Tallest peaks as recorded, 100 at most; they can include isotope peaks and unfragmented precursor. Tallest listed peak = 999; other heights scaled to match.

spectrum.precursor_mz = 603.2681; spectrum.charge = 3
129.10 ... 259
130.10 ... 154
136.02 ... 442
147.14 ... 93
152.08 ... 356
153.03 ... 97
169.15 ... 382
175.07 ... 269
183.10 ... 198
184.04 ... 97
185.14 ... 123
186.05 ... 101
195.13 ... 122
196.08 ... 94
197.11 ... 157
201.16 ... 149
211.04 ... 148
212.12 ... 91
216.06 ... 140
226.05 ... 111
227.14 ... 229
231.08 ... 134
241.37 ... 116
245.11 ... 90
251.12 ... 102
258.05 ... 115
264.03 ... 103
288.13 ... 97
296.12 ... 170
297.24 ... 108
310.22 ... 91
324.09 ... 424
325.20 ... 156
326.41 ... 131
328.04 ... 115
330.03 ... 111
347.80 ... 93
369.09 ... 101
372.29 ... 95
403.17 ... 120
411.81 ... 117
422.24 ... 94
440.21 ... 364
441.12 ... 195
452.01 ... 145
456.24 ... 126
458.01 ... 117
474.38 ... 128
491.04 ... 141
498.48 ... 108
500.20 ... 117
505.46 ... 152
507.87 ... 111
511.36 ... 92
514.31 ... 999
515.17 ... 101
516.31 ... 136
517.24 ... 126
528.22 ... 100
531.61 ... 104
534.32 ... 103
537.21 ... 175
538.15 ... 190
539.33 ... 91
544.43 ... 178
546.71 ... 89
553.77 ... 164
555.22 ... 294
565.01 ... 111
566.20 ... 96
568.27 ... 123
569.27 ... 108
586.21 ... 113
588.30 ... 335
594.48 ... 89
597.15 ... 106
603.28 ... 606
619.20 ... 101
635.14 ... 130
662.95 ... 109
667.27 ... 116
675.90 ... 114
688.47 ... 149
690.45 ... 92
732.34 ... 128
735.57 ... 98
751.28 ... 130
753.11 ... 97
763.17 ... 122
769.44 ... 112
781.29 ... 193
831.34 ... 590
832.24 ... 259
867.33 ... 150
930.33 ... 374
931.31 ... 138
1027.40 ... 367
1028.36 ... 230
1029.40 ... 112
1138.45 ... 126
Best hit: QVDDPPEPVY[+79.9663]ANVER - 0.99
Mods: phosphorylation on Y10
Elemental formula: C75H115N20O30P
Calculated mass: 1806.7826 Da
Share of listed intensity explained: 30%
From protein: Rho GTPase-activating protein 27 (Arhgap27, A2AB59)
Protein positions: 218-232
Organism: Mus musculus
Observed mass: 1806.782 Da
Order not shown by the fragments: Q1-D4, P6-E7, V13-E14
Fragment annotation: 514.31 y8++, 831.34 y6, 930.33 y7, 1027.40 y8, 588.30 y5, 555.22 b5, 175.07 y1, 832.24 y6 isotope, 1028.36 y8 isotope, 781.29 b7, 538.15 b5-NH3, 537.21 b5-H2O, 211.04 b2-NH3, 931.31 y7 isotope, 517.24 y4, 403.17 y3, 500.20 y4-NH3, 675.90 y11++, 539.33 b5-NH3 isotope

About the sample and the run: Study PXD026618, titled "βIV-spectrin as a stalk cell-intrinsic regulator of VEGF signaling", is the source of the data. Taxon: Mus musculus. Conditions of this sample: material: endothelial cells; extract: phosphopeptide enrichment, TiO2. The experiment used Orbitrap Fusion Lumos as its mass spectrometer. Fragments were measured at unit resolution, so match them within 0.5 m/z.